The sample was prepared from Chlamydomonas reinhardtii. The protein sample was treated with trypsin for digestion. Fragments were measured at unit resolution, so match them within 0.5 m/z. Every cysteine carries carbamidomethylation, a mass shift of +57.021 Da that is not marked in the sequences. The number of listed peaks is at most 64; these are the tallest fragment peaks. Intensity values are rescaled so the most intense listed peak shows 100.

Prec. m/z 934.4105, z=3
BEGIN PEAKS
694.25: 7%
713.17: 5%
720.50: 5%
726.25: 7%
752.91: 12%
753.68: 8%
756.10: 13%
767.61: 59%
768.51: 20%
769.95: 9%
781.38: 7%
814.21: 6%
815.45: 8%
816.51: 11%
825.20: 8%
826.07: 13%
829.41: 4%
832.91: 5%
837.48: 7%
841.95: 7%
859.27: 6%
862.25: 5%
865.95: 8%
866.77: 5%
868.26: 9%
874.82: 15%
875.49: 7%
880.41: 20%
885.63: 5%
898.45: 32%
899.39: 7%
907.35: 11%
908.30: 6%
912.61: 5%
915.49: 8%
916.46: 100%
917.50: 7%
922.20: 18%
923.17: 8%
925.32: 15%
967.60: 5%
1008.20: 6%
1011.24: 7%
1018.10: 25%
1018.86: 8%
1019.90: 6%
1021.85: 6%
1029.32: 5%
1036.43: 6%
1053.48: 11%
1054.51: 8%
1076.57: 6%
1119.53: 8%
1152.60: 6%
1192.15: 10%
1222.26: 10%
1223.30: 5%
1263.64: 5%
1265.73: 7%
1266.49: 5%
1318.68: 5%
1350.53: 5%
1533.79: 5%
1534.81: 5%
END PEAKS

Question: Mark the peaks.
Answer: 694.25 is y6 | 781.38 is y7 | 868.26 is y8 | 925.32 is y9 | 1053.48 is y10 | 1152.60 is y11 | 726.25 is y14^2 | 769.95 is y15^2 | 841.95 is y17^2 | 915.49 is y18^2 | 1119.53 is b10 | 1263.64 is b12 | 1350.53 is b13 | 825.20 is b16^2 | 874.82 is b17^2 | 967.60 is b19^2 | 1222.26 is b24^2 | 907.35 is y9-H2O | 816.51 is b16-H2O^2

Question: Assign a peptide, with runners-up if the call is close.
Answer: DDTVMSHSVFGSSPMAVQGSSGYDSPR (near certain)

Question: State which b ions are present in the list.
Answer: b10, b12, b13, b16, b17, b19 and b24.

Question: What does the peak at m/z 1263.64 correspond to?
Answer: You are looking at b12 at m/z 1263.64, which corresponds to the first 12 residues (DDTVMSHSVFGS), charge 1+.